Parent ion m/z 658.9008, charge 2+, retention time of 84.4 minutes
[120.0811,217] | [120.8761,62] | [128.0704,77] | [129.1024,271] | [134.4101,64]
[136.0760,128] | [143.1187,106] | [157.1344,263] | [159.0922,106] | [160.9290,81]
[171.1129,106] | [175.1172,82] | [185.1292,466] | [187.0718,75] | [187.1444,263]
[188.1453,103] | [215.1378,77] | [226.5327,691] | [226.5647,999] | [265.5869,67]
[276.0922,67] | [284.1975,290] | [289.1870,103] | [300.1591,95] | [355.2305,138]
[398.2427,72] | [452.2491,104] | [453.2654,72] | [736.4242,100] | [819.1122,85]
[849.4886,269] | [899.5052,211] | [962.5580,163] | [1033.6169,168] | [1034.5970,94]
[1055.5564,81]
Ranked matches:
#1 ALVALGNLLYAAK - 99%
Modifications: none | Calculated monoisotopic mass: 1315.7864 Da | Explained intensity: 38% | Protein match: Phospholipase A-2-activating protein (FOMPIDRAFT_1038034, S8E0D1) | Location: 772-784
Marked peaks: [(129.1024, "y1-H2O"), (136.0760, "immonium Y"), (157.1344, "a2"), (185.1292, "b2"), (284.1975, "b3"), (289.1870, "y3"), (355.2305, "b4"), (398.2427, "LGNL internal"), (452.2491, "y4"), (849.4886, "y8"), (962.5580, "y9"), (1033.6169, "y10")]

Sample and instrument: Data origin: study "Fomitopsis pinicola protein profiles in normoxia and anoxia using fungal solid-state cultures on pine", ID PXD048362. The sample was prepared from Fomitopsis pinicola. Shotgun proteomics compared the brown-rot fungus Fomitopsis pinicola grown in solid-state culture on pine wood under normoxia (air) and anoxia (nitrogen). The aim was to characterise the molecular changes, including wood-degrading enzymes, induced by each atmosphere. The peptides result from digestion with trypsin. Note that the instrument was Orbitrap Exploris 480.